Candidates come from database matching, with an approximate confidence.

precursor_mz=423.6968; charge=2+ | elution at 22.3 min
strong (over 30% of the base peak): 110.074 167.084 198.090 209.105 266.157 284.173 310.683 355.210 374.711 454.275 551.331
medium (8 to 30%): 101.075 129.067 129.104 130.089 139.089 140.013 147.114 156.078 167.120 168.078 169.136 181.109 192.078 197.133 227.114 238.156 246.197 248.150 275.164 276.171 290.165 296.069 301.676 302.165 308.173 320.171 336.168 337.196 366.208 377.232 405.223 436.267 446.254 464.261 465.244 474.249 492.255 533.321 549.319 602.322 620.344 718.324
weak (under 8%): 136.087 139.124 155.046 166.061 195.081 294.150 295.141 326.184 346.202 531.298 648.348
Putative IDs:
- GAS(ph)PVAHK: 0.99
Mods: phosphorylation on S3
Formula: C33H56N11O13P
Calculated mass: 845.3797 Da
Precursor mass error: -0.7 ppm
Share of listed intensity explained: 56%
Cleavages seen: 6 of 7
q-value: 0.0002
Neutral mass: 845.379 Da
Stretches of unproven order: G1-A2
Marked peaks:
m/z 110.074: immonium H
m/z 551.331: y5
m/z 310.683: y6-H3PO4 2+
m/z 374.711: precursor-H3PO4 2+
m/z 209.105: internal-AH
m/z 355.210: y3
m/z 284.173: y2
m/z 454.275: y4
m/z 198.090: b3-H3PO4
m/z 620.344: y6-H3PO4
m/z 308.173: internal-VAH
m/z 405.223: internal-PVAH
m/z 129.104: y1-H2O
m/z 181.109: internal-AH-CO
m/z 147.114: y1
m/z 276.171: y5 2+
m/z 436.267: y4-H2O
m/z 130.089: y1-NH3
m/z 296.069: b3
m/z 129.067: b2
m/z 718.324: y6
m/z 465.244: b6-H3PO4
m/z 346.202: y7-H3PO4 2+
m/z 295.141: b4-H3PO4

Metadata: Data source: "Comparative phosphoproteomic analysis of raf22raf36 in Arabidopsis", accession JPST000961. Sampled organism(s): Arabidopsis thaliana. The proteins had been digested by trypsin. Acquisition instrument: TripleTOF 5600.